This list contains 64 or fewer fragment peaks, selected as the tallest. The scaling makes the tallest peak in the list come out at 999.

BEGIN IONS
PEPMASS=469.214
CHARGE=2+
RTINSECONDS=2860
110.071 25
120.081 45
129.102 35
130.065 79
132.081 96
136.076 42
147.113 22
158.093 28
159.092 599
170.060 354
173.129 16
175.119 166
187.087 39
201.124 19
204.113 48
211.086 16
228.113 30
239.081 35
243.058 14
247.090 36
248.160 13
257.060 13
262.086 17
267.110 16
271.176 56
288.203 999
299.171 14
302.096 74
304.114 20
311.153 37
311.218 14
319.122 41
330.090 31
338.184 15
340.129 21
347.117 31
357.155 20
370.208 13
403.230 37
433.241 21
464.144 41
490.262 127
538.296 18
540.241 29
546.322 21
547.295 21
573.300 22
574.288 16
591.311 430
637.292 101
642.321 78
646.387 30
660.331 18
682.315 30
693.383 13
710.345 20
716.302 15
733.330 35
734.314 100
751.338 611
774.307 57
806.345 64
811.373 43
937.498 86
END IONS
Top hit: WC(cam)TSDIR
Estimated probability: 0.99
Next best: none
Monoisotopic mass: 936.4124 Da; Backbone bonds with an ion: 6 of 6; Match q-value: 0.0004; From protein: PLAT domain-containing protein (g.19233, A0A1B6GEY0); Location: 979-985; Observed mass: 936.413 Da; Stretches of unproven order: none
Peaks accounted for:
158.093,y1-NH3
159.092,imm(W)
175.119,y1
262.086,internal C(cam)T
271.176,y2-NH3
288.203,y2
304.114,internal TSD
319.122,a2
347.117,b2
403.230,y3
464.144,internal C(cam)TSD
490.262,y4
573.300,y5-H2O
574.288,y5-NH3
591.311,y5
733.330,y6-H2O
734.314,y6-NH3
751.338,y6

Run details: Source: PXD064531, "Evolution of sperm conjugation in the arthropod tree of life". Conditions of this sample: organism: Cuerna striata; material: spermatostyles (pooled from several males); extract: SDS-PAGE gel slice, in-gel tryptic digest; fraction: gel slice 2. The digestion used trypsin. Instrument | Orbitrap Fusion Lumos.